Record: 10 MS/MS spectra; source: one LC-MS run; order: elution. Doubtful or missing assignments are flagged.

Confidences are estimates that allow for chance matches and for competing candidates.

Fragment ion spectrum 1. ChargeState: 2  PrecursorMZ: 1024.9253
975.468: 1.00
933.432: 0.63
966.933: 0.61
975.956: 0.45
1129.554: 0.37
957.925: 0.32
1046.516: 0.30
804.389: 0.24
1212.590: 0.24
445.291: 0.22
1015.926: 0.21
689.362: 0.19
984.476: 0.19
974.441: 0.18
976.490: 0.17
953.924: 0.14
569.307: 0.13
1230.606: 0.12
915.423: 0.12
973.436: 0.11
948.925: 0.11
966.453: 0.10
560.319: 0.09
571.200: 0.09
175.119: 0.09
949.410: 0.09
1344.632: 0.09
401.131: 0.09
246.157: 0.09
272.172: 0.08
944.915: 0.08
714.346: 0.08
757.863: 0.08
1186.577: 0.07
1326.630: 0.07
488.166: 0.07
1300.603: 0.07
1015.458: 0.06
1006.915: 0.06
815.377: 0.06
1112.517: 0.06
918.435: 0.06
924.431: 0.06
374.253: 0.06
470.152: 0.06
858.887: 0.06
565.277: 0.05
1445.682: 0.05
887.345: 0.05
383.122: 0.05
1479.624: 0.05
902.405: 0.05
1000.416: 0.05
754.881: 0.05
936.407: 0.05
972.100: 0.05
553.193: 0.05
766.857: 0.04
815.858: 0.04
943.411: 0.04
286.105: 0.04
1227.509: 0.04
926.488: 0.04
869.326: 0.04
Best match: ESSDSTNTT[+79.9663]IEDEDAKAR
Chance of being right: 95%
Elemental formula: C76H126N23O41P; Calculated monoisotopic mass: 2047.8219 Da; Matched intensity: 35%; Protein: Calcium/calmodulin-dependent protein kinase type II subunit beta (Camk2b, P28652); Position in protein: 393-410; Organism: Mus musculus; Order not fixed by the main ion series: E1-D4, S5-T9
Identified fragments: 933.432 = y8 | 1129.554 = y10-H3PO4 | 1046.516 = y9 | 804.389 = y7 | 445.291 = y4 | 1015.926 = parent-H2O++ | 689.362 = y6 | 1230.606 = y11-H3PO4 | 915.423 = y8-H2O | 560.319 = y5 | 175.119 = y1 | 401.131 = b4-H2O | 246.157 = y2 | 488.166 = b5-H2O | 374.253 = y3 | 565.277 = y10-H3PO4++ | 1445.682 = y13-H3PO4 | 815.858 = y14++ | 286.105 = b3-H2O

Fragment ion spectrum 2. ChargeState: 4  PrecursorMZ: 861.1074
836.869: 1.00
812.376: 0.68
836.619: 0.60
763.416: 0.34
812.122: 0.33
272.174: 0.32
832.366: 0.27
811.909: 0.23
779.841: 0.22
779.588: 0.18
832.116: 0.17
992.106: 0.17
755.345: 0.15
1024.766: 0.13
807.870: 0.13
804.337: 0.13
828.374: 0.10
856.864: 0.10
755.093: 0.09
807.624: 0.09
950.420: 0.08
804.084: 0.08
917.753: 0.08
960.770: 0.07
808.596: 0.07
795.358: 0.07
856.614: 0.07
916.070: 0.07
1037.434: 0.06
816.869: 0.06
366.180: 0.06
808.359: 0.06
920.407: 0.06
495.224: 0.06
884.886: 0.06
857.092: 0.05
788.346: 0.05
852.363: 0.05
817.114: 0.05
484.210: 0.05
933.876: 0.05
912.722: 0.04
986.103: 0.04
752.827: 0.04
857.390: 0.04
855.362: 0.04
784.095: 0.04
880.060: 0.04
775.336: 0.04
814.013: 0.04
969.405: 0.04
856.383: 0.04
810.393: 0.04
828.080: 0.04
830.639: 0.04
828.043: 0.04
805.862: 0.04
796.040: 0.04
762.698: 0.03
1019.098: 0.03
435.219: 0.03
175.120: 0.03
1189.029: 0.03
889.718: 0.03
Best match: LDHELS[+79.9663]LDRESEAGTGSSEHEDGEREGS[+79.9663]PR
Chance of being right: 65%
Other contenders: LDHELSLDRES[+79.9663]EAGTGSSEHEDGEREGS[+79.9663]PR (20%)
The doubt is over which residue is modified.
Protein: DmX-like protein 2 (Dmxl2, Q8BPN8); Position in protein: 446-475; Organism: Mus musculus
Identified fragments for the first candidate: 836.869 = parent-H3PO4++++ 13C | 836.619 = parent-H3PO4++++ | 272.174 = y2 | 779.841 = b13-NH3++ | 804.337 = y28++++ 13C | 856.864 = parent-NH3++++ | 804.084 = y28++++ | 856.614 = parent-H2O++++ | 816.869 = b14++ | 366.180 = b3 | 920.407 = y18-H3PO4++ | 495.224 = b4 | 884.886 = y17-H3PO4++ | 788.346 = b13++ | 484.210 = y8++ | 933.876 = y17++ | 752.827 = b12++ | 969.405 = y18++ | 856.383 = y16-H3PO4++ | 805.862 = y15-H3PO4++ | 435.219 = y8-H3PO4++ | 175.120 = y1 | 1189.029 = b22-H3PO4++ | 889.718 = y24+++

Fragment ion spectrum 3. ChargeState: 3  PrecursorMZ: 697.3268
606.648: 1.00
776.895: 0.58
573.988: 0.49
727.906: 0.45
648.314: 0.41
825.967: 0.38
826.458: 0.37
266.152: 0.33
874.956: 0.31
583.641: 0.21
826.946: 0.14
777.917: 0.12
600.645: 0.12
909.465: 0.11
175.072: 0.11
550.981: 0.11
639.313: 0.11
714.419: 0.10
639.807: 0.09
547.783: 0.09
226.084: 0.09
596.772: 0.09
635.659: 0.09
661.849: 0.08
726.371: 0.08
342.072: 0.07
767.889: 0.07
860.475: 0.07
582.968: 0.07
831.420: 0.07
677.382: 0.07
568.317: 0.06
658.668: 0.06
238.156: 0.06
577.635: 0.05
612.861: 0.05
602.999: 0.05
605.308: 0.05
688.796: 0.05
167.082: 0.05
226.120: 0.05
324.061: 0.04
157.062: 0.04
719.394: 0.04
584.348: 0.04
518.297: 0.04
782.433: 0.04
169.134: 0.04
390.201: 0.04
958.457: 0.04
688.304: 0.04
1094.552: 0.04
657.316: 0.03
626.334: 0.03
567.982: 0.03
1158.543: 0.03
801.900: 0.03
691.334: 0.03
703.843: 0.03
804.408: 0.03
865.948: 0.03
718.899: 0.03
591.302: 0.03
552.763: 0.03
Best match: SSS[+79.9663]PVTELTARS[+79.9663]PVKQDK
Chance of being right: 90%
Other contenders: SSS[+79.9663]PVTELT[+79.9663]ARSPVKQDK (10%)
The doubt is over which residue is modified.
Elemental formula: C81H142N24O36P2; Calculated monoisotopic mass: 2088.9494 Da; Matched intensity: 40%; Protein: Serine/arginine repetitive matrix protein 2 (Srrm2, Q8BTI8); Position in protein: 1066-1083; Organism: Mus musculus; Order not fixed by the main ion series: P4-V5, T9-S12, P13-V14, Q16-K18
Identified fragments for the first candidate: 776.895 = y13++ | 727.906 = y13-H3PO4++ | 825.967 = y15-H3PO4++ | 874.956 = y15++ | 583.641 = y15+++ | 909.465 = y16-H3PO4++ | 175.072 = b2 | 714.419 = y6 | 596.772 = b11-NH3++ | 661.849 = y11++ | 726.371 = y12++ | 342.072 = b3 | 767.889 = y13-H2O++ | 677.382 = y12-H3PO4++ | 568.317 = int. PVKQD | 612.861 = y11-H3PO4++ | 605.308 = y10++ | 324.061 = b3-H2O | 157.062 = b2-H2O | 518.297 = y4 | 390.201 = y3 | 958.457 = y16++ | 801.900 = b15-H3PO4++ | 865.948 = y15-H2O++

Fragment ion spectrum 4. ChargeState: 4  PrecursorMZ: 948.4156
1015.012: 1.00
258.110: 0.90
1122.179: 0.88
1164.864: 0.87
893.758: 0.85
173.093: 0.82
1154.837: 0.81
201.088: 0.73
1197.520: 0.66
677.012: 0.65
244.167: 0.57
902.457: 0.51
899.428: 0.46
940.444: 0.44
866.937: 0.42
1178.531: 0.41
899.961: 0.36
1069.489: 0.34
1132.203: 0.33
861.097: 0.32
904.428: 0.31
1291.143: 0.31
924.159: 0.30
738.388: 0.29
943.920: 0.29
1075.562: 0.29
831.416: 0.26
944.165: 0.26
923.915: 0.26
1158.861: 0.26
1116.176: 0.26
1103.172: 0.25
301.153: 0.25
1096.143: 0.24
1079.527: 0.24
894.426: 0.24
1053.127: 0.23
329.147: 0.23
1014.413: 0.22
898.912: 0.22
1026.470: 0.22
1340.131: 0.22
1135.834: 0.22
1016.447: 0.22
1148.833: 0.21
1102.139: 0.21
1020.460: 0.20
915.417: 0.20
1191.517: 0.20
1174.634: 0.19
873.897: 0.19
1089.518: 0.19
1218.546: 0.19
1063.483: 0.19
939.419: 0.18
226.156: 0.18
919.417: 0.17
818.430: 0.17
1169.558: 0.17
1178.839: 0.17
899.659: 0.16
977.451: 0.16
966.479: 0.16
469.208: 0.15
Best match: AEGAGTEEEGT[+79.9663]PKES[+79.9663]EPQAAADATEVKESTEEKPK
Chance of being right: 65%
Other contenders: AEGAGT[+79.9663]EEEGTPKES[+79.9663]EPQAAADATEVKESTEEKPK (30%)
The doubt is over which residue is modified.
Protein: Brain acid soluble protein 1 (Basp1, Q91XV3); Position in protein: 26-60; Organism: Mus musculus
Identified fragments for the first candidate: 1015.012 = y19++ | 258.110 = b3 | 893.758 = y24+++ | 173.093 = a2 | 1154.837 = y31+++ | 201.088 = b2 | 1197.520 = y33+++ | 677.012 = y19+++ | 244.167 = y2 | 902.457 = y17++ | 866.937 = y16++ | 1291.143 = y24-H3PO4++ | 924.159 = parent-H3PO4++++ 13C | 738.388 = y13++ | 943.920 = parent-H2O++++ | 1075.562 = y9 | 831.416 = y15++ | 944.165 = parent-NH3++++ | 923.915 = parent-H3PO4++++ | 301.153 = a4 | 1079.527 = y20++ | 329.147 = b4 | 1014.413 = b11-H3PO4 | 1340.131 = y24++ | 1135.834 = y30+++ | 1102.139 = y29+++ | 1174.634 = y10 | 1218.546 = y22-H2O++ | 226.156 = y2-H2O | 818.430 = y7 | 966.479 = y18++ | 469.208 = b6-H2O

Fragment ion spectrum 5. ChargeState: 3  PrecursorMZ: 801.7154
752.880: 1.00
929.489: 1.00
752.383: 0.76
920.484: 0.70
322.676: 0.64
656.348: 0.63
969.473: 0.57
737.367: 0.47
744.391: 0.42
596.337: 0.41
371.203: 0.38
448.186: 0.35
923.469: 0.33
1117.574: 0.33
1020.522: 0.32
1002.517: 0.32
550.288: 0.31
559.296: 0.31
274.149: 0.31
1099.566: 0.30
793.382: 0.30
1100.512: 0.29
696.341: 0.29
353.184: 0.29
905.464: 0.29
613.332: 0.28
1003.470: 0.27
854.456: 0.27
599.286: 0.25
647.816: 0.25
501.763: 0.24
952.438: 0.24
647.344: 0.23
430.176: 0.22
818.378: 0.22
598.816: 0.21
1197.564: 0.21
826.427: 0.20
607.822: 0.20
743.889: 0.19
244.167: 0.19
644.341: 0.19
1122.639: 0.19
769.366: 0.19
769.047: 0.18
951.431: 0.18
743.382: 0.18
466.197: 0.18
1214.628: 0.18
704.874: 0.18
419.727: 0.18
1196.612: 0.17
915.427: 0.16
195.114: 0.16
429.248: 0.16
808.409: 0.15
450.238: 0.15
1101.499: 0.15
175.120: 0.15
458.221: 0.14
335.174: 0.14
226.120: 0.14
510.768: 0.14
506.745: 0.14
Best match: SSYGAPPSAPPPPPPPPPQGGS[+79.9663]QR
Chance of being right: 90%
Elemental formula: C104H156N29O35P; Calculated monoisotopic mass: 2402.1056 Da; Matched intensity: 39%; Protein: Transmembrane protein 121B (Tmem121b, Q99MX7); Position in protein: 527-550; Organism: Mus musculus; Order not fixed by the main ion series: S1-A5, P6-A9, P15-Q23
Identified fragments: 920.484 = y19-H3PO4++ | 969.473 = y19++ | 744.391 = y15-H3PO4++ | 448.186 = b5-H2O | 1002.517 = y10-H3PO4 | 550.288 = y11-H3PO4++ | 1099.566 = y11-H3PO4 | 793.382 = y15++ | 1100.512 = y10 | 696.341 = y13++ | 353.184 = int. APPS | 905.464 = y9-H3PO4 | 599.286 = y11++ | 647.816 = y12++ | 501.763 = y10-H3PO4++ | 647.344 = y13-H3PO4++ | 818.378 = b9 | 598.816 = y12-H3PO4++ | 1197.564 = y11 | 769.047 = parent-H3PO4+++ | 466.197 = b5 | 1196.612 = y12-H3PO4 | 915.427 = b10 | 808.409 = y8-H3PO4 | 450.238 = int. PPSAP | 175.120 = y1 | 226.120 = int. GAP

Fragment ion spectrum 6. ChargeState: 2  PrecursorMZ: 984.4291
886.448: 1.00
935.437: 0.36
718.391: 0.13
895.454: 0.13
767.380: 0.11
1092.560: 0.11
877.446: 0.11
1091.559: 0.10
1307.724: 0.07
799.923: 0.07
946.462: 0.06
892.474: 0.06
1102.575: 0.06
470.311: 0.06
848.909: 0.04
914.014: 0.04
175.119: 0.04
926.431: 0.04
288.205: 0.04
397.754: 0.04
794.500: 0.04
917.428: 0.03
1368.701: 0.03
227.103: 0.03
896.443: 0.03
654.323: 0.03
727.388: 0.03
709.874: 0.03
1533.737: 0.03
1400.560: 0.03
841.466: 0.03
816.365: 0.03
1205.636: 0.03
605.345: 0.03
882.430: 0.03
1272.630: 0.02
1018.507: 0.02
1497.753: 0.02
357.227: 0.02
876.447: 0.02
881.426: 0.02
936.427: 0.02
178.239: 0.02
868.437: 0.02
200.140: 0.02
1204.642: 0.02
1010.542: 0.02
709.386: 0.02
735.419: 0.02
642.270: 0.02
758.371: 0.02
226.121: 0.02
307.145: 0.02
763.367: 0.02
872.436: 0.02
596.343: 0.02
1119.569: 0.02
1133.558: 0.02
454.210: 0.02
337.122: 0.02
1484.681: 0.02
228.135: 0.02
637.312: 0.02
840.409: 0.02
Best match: [+42.0106]-MYPESTTGS[+79.9663]PARLS[+79.9663]LR
Chance of being right: 95%
Elemental formula: C77H128N22O32P2S; Calculated monoisotopic mass: 1966.8261 Da; Matched intensity: 25%; Protein: Voltage-gated potassium channel subunit beta-2 (Kcnab2, P62482); Position in protein: 1-16; Organism: Mus musculus; Order not fixed by the main ion series: M1-Y2, P3-S9, P10-R12, L13-S14
Identified fragments: 935.437 = parent-H3PO4++ | 767.380 = y14-H3PO4++ | 892.474 = y7 | 470.311 = y4-H3PO4 | 848.909 = y15-H3PO4++ | 175.119 = y1 | 288.205 = y2 | 794.500 = y7-H3PO4 | 654.323 = y12-H3PO4++ | 1533.737 = y14-H3PO4 | 1400.560 = b12 | 816.365 = y14++ | 357.227 = y3-H3PO4 | 1119.569 = y10-H3PO4 | 337.122 = b2

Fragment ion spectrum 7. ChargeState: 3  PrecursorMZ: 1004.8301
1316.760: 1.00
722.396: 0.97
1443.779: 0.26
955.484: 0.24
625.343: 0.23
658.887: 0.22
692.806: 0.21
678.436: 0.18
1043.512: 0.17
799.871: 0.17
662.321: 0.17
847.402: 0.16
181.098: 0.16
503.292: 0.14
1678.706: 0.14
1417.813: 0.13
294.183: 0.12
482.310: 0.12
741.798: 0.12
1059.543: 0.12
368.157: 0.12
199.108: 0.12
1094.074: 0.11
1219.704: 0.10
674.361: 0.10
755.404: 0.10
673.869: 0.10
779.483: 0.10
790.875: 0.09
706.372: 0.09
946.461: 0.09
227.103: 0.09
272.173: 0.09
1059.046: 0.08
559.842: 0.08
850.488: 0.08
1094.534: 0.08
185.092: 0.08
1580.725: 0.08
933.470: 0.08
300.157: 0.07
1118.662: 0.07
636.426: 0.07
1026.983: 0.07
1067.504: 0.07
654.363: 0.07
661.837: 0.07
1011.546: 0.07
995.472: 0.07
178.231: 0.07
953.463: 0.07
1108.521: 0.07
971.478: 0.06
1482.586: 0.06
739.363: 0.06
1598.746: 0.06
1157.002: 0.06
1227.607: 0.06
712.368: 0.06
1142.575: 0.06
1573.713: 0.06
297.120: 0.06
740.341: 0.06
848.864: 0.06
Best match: DAIQKQASEDS[+79.9663]NDLTPTLPETPVPLPR
Chance of being right: 75%
Other contenders: DAIQKQAS[+79.9663]EDSNDLTPTLPETPVPLPR (25%)
The doubt is over which residue is modified.
Protein: Arf-GAP with SH3 domain, ANK repeat and PH domain-containing protein 1 (Asap1, Q9QWY8); Position in protein: 1052-1078; Organism: Mus musculus
Identified fragments for the first candidate: 1316.760 = y12 | 955.484 = y17-NH3++ | 658.887 = y12++ | 692.806 = b13-H3PO4++ | 678.436 = y6 | 799.871 = b15-H3PO4++ | 181.098 = int. TP-H2O | 503.292 = y9++ | 1678.706 = b15-H2O | 1417.813 = y13 | 294.183 = int. PVP | 482.310 = y4 | 741.798 = b13++ | 199.108 = int. TP | 1219.704 = y11 | 755.404 = b7 | 779.483 = y7 | 227.103 = int. PE | 272.173 = y2 | 559.842 = y10++ | 300.157 = b3 | 1118.662 = y10 | 953.463 = b9-H2O | 971.478 = b9 | 1482.586 = b13 | 1598.746 = b15-H3PO4 | 848.864 = b15++

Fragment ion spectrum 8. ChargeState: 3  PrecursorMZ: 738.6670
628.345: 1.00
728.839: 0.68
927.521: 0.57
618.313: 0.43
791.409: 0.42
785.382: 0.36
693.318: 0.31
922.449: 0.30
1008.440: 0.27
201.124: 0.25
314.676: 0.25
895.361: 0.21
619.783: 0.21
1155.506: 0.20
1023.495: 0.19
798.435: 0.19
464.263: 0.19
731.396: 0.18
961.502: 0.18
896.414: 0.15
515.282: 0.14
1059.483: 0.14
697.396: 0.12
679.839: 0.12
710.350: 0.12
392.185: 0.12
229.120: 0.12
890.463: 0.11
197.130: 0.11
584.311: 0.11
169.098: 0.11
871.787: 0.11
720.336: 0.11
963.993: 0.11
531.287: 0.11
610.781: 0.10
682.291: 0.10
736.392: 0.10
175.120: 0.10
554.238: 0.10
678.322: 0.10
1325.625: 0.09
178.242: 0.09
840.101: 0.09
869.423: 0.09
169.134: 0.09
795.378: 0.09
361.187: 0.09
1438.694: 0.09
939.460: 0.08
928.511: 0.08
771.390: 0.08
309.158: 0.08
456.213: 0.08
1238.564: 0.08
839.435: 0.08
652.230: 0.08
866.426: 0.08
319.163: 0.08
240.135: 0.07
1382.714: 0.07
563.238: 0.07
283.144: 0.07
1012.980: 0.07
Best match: DKPM[+15.9949]YDEIFYTLS[+79.9663]PVDGK
Chance of being right: 90%
Elemental formula: C97H145N20O35PS; Calculated monoisotopic mass: 2212.9640 Da; Matched intensity: 18%; Protein: EH domain-containing protein 3 (Ehd3, Q9QXY6); Position in protein: 444-461; Organism: Mus musculus; Order not fixed by the main ion series: D1-E7, P14-V15, D16-K18
Identified fragments: 1008.440 = b8 | 895.361 = b7 | 1155.506 = b9 | 798.435 = y8-H3PO4 | 961.502 = y9-H3PO4 | 896.414 = y8 | 515.282 = y5 | 1059.483 = y9 | 697.396 = y7-H3PO4 | 584.311 = y6-H3PO4 | 682.291 = y6 | 795.378 = y7 | 319.163 = y3
Probably mixed in: DLYANTVLSGGTTMYPGIADR/3 at m/z 739.03, with 175.120 = y1 | 229.120 = b2 | 361.187 = y3 | 392.185 = b3 | 628.345 = y6 | 791.409 = y7 | 890.463 = b8 | 922.449 = y8 | 1023.495 = y9 | 1325.625 = y13

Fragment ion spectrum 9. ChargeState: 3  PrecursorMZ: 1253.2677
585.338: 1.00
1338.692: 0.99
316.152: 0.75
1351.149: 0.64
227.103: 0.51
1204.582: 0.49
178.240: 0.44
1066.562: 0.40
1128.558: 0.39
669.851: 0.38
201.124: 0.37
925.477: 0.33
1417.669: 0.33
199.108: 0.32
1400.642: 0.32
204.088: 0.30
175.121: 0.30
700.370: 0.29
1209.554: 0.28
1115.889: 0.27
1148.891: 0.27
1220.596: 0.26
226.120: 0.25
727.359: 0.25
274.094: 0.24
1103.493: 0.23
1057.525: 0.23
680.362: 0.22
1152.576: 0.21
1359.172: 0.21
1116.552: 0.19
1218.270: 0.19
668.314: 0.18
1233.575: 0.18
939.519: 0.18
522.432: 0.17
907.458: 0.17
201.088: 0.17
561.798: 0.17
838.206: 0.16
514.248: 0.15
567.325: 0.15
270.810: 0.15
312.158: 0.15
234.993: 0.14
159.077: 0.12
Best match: AEPTPLASSAPPAGSLYSS[+79.9663]PVNSSAPLAEDIDPELAR
Chance of being right: 25%
Other contenders: AEPTPLASSAPPAGSLYSSPVNS[+79.9663]SAPLAEDIDPELAR (20%); AEPTPLASSAPPAGSLYSSPVNSS[+79.9663]APLAEDIDPELAR (15%); AEPTPLASSAPPAGSLY[+79.9663]SSPVNSSAPLAEDIDPELAR (10%)
The doubt is over which residue is modified.
Identified fragments for the first candidate: 585.338 = y5 | 1338.692 = y12 | 1128.558 = y10 | 669.851 = y12++ | 925.477 = b10 | 175.121 = y1 | 700.370 = y6 | 1220.596 = parent-H3PO4+++ | 226.120 = int. PAG | 1057.525 = y9 | 680.362 = b7 | 907.458 = b10-H2O | 201.088 = b2 | 567.325 = y5-H2O

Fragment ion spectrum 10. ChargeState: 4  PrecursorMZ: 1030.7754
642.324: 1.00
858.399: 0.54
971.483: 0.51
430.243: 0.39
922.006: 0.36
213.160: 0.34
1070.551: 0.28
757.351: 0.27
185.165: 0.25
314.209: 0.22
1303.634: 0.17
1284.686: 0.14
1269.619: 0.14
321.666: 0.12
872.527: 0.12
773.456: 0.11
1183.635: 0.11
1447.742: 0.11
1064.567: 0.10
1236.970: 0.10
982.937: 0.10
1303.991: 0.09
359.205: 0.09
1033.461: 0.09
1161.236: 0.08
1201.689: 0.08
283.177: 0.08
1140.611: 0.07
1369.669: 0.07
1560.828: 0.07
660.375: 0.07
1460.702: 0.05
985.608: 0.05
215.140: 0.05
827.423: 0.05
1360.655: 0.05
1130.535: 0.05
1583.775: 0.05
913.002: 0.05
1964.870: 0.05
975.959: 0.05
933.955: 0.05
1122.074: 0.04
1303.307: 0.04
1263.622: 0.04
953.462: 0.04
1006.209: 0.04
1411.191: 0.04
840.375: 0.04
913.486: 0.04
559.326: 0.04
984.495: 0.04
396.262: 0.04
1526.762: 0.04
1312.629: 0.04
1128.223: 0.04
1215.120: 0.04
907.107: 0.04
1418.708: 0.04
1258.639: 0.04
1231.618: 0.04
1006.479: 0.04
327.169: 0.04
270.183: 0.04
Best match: VLTPTQVMNRPS[+79.9663]SISWDGLDPGKLYTLVLTDPDAPSR
Chance of being right: 40%
Other contenders: VLTPTQVMNRPSS[+79.9663]ISWDGLDPGKLYTLVLTDPDAPSR (35%); VLTPT[+79.9663]QVMNRPSSISWDGLDPGKLYTLVLTDPDAPSR (15%); VLTPTQVMNRPSSIS[+79.9663]WDGLDPGKLYTLVLTDPDAPSR (5%)
The doubt is over which residue is modified.
Protein: Phosphatidylethanolamine-binding protein 1 (Pebp1, P70296); Position in protein: 40-76; Organism: Mus musculus
Identified fragments for the first candidate: 642.324 = y6 | 858.399 = y8 | 971.483 = y9 | 430.243 = y4 | 922.006 = y17++ | 213.160 = b2 | 1070.551 = y10 | 757.351 = y7 | 185.165 = a2 | 314.209 = b3 | 1303.634 = y35+++ 13C | 1284.686 = y12 | 1269.619 = y34+++ | 321.666 = y6++ | 1183.635 = y11 | 1447.742 = y13 | 1064.567 = y20++ | 359.205 = y3 | 283.177 = int. PGK | 1140.611 = b10 | 1560.828 = y14 | 660.375 = int. PGKLYT | 1460.702 = b26-NH3++ | 215.140 = int. LT | 1130.535 = b20-H2O++ | 913.002 = y17-H2O++ | 1122.074 = y21++ | 1303.307 = y35+++ | 953.462 = y9-H2O | 913.486 = y17-NH3++ | 559.326 = int. PGKLY | 396.262 = int. PGKL | 1215.120 = y22++ | 1418.708 = b25++ | 1258.639 = y23++ | 1231.618 = b23-H3PO4++ | 327.169 = int. PTQ

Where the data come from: Sample origin: Mus musculus. Sample conditions: strain: C57; material: sensorimotor cortex homogenate; treatment: alpha-synuclein preformed fibrils; time: 3 months post-injection; extract: phosphopeptide enrichment (PolyMAC). Digestion protease: trypsin. Instrument: Orbitrap Fusion Lumos (fragmentation by HCD).